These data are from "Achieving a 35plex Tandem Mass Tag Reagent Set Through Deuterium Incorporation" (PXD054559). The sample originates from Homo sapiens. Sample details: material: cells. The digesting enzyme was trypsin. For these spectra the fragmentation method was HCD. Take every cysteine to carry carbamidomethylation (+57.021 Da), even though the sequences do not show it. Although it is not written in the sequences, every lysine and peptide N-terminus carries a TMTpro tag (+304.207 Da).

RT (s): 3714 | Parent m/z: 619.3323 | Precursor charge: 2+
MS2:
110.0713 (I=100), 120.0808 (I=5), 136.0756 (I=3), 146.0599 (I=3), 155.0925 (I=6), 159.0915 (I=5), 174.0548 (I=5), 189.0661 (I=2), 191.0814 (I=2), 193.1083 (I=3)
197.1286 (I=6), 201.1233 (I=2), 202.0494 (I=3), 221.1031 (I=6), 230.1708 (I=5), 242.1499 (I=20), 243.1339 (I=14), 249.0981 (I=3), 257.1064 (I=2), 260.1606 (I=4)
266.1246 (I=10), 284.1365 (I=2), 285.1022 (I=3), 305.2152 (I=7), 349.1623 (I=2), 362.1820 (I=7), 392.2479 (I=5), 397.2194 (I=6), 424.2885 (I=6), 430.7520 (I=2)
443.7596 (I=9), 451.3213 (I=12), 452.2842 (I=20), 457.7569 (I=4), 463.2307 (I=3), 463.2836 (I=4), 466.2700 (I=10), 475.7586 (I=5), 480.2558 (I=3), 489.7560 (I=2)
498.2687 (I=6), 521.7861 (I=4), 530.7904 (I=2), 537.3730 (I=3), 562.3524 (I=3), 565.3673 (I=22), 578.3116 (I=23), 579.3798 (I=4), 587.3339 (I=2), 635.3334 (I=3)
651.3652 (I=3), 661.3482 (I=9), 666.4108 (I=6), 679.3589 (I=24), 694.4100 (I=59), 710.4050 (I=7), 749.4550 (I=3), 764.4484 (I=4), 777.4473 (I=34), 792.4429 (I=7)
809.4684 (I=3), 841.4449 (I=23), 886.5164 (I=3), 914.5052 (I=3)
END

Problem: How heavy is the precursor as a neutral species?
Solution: 1236.650 Da = 2 × (m/z − 1.00728).

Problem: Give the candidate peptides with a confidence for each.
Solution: FLEM(ox)HQL (98%)

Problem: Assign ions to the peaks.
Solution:
ion	m/z
imm H	110.0713
imm F	120.0808
y2-H2O+	242.1499
y2-NH3+	243.1339
int M(ox)H-CO	257.1064
y2+	260.1606
int HQ	266.1246
int M(ox)H	285.1022
tag ion	305.2152
y3+	397.2194
a1+	424.2885
b1+	452.2842
y4-CH4SO+	480.2558
b5++	489.7560
a2+	537.3730
b2+	565.3673
prec-CH4SO++	587.3339
a3+	666.4108
b3+	694.4100
b4-CH4SO+	777.4473
b4+	841.4449
b5-CH4SO+	914.5052

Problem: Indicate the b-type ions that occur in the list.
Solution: b1, b2, b3, b4 and b5.